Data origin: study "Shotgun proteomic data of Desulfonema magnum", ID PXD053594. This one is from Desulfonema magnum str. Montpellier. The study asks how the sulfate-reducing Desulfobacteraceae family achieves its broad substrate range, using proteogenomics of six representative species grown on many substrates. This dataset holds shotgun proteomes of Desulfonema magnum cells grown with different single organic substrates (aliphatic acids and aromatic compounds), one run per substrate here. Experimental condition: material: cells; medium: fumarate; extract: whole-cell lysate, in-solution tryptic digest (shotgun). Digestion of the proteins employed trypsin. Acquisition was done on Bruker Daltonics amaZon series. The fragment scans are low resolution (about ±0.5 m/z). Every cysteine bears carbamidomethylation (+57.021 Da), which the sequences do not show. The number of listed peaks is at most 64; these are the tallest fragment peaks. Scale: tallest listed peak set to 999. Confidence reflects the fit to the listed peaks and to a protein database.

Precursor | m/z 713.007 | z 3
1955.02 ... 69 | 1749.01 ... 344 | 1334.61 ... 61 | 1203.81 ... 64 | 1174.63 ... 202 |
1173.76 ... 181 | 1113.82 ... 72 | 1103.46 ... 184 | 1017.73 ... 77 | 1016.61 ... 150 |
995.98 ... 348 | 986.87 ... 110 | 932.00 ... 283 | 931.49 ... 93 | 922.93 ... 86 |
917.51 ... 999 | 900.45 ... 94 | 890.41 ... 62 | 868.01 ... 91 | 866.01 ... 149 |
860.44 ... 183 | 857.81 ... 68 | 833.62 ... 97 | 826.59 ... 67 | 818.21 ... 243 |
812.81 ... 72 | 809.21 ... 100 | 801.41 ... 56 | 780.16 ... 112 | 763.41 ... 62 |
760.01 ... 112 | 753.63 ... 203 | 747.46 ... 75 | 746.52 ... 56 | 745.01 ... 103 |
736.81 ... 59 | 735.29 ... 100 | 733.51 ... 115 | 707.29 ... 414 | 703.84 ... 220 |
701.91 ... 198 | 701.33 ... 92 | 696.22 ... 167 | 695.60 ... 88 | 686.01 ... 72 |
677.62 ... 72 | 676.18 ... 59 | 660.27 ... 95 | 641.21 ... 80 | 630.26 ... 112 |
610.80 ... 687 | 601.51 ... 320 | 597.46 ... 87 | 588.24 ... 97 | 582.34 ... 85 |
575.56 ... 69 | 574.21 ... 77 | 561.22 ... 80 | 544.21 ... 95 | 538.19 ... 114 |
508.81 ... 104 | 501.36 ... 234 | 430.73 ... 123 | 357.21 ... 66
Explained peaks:
* 746.52 = y6
* 860.44 = y7
* 917.51 = y8
* 1016.61 = y9
* 508.81 = y9++
* 582.34 = y10++
* 703.84 = y13++
* 660.27 = b6
* 561.22 = b11++
* 610.80 = b12++
* 696.22 = b14++
* 753.63 = b15++
* 818.21 = b16++
* 1749.01 = b17
* 995.98 = b19++
* 900.45 = y8-NH3
* 1103.46 = b11-H2O
* 630.26 = b13-H2O++
* 745.01 = b15-H2O++
* 866.01 = b17-H2O++
* 931.49 = b18++ or y18-H2O++
* 707.29 = prec-H2O+++
* 1017.73 = y9 13C
Ranked matches:
* EKEASDAGADFVGNDEIIEK: 99%
Calculated monoisotopic mass: 2135.9859 Da; Intensity explained: 55%; Cleavages seen: 11 of 19; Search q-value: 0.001; Source protein: Large ribosomal subunit protein uL1 (rplA, A0A975BHK9); Protein positions: 85-104; Order not fixed by the main ion series: E1-D6, G8-D10, I18-E19